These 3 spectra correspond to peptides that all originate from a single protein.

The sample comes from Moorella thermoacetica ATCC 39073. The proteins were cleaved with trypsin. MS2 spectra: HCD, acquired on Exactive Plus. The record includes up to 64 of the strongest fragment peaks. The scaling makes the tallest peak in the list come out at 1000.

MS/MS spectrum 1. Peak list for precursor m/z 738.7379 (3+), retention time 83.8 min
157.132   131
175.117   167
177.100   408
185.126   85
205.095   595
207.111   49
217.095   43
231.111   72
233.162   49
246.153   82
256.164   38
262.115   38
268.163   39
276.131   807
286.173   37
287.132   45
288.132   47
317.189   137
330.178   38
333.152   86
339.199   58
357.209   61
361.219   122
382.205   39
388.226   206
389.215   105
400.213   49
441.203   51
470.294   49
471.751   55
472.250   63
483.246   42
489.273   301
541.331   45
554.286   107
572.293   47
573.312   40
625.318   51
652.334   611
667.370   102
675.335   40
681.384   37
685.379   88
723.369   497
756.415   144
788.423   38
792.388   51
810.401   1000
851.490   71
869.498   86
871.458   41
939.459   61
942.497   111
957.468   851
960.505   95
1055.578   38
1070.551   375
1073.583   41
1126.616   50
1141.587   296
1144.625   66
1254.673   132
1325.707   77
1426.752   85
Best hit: GFAIGSAALTALALFSAYTAAAR
Est. probability: 0.99
Fragment annotation: 157.132 int. AI-CO | 175.117 y1 | 177.100 a2 | 185.126 int. AI | 205.095 b2 | 246.153 y2 | 256.164 int. AAL | 268.163 int. ALT-H2O | 276.131 b3 | 286.173 int. ALT | 287.132 int. GSAA | 317.189 y3 | 357.209 int. AALT | 361.219 a4 | 388.226 y4 | 389.215 b4 | 472.250 y5-NH3 | 489.273 y5 | 652.334 y6 | 675.335 b8 | 723.369 y7 | 788.423 b9 | 792.388 y8-H2O | 810.401 y8 | 871.458 b10-H2O | 939.459 y9-H2O | 942.497 b11-H2O | 957.468 y9 | 960.505 b11 | 1055.578 b12-H2O | 1070.551 y10 | 1073.583 b12 | 1126.616 b13-H2O | 1141.587 y11 | 1144.625 b13 | 1254.673 y12 | 1325.707 y13 | 1426.752 y14

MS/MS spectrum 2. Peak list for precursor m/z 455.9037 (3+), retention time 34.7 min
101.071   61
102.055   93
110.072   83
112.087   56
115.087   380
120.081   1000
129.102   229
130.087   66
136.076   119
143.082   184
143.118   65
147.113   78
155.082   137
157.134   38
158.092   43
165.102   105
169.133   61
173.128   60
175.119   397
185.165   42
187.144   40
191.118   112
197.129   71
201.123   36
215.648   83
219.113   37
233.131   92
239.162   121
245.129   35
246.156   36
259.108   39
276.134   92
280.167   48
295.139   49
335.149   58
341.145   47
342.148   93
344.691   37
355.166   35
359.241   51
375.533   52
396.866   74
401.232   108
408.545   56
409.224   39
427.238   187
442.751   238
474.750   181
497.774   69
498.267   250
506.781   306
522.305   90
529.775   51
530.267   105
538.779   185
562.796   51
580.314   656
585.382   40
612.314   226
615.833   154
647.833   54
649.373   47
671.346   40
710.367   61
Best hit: AAFQM[Oxidation]IEEVRR
Est. probability: 0.99
Fragment annotation: 101.071 Imm-Q | 102.055 Imm-E | 112.087 Imm-R-NH3 | 115.087 a2 | 120.081 Imm-F | 143.082 b2 | 158.092 y1-NH3 | 175.119 y1 | 215.648 y3^2+ | 280.167 y4^2+ | 344.691 y5^2+ | 401.232 y6^2+ | 408.545 y9^3+ | 442.751 y7-CH4SO^2+ | 474.750 y7^2+ | 506.781 y8-CH4SO^2+ | 529.775 y8-H2O^2+ | 530.267 y8-NH3^2+ | 538.779 y8^2+ | 580.314 y9-CH4SO^2+ | 612.314 y9^2+ | 615.833 y10-CH4SO^2+ | 647.833 y10^2+ | 671.346 y5-NH3

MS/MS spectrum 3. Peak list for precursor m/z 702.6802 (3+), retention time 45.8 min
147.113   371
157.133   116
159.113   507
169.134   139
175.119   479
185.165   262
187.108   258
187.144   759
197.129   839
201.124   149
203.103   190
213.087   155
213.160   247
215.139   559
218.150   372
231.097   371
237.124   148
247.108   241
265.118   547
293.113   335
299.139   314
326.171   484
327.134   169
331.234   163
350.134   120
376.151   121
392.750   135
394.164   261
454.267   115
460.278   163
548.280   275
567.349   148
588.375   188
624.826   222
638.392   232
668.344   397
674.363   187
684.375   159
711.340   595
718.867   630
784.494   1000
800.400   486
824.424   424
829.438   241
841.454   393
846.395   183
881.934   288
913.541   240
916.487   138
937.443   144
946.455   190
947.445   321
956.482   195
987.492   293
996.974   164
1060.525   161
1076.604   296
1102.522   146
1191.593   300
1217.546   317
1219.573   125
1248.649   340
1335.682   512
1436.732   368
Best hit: ITEYYTSGDYEPVKEIAK
Est. probability: 0.99
Fragment annotation: 147.113 y1 | 187.144 a2 | 197.129 b2-H2O | 201.124 y2-NH3 | 203.103 int. TE-CO | 213.087 int. TE-H2O | 215.139 b2 | 218.150 y2 | 231.097 int. TE | 237.124 int. YT-CO | 247.108 int. YT-H2O | 265.118 int. YT | 293.113 int. EY | 299.139 int. YY-CO | 326.171 b3-H2O | 327.134 int. YY | 331.234 y3 | 376.151 int. TEY-H2O | 392.750 y7^2+ | 394.164 int. TEY | 454.267 int. EPVK | 460.278 y4 | 567.349 int. PVKEI | 588.375 y5 | 624.826 y11^2+ | 638.392 int. PVKEIA | 668.344 y12^2+ | 718.867 y13^2+ | 784.494 y7 | 800.400 y14^2+ | 881.934 y15^2+ | 913.541 y8 | 937.443 y16-H2O^2+ | 946.455 y16^2+ | 996.974 y17^2+ | 1076.604 y9 | 1248.649 y11 | 1335.682 y12 | 1436.732 y13

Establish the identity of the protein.
Putative K(+)-stimulated pyrophosphate-energized sodium pump 1 (hppA1, Q2RIS7).

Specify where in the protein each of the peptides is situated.
ITEYYTSGDYEPVKEIAK (339-356), GFAIGSAALTALALFSAYTAAAR (460-482), AAFQMIEEVRR (518-528).

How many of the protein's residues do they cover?
That is 52 of 672 residues, so 8%.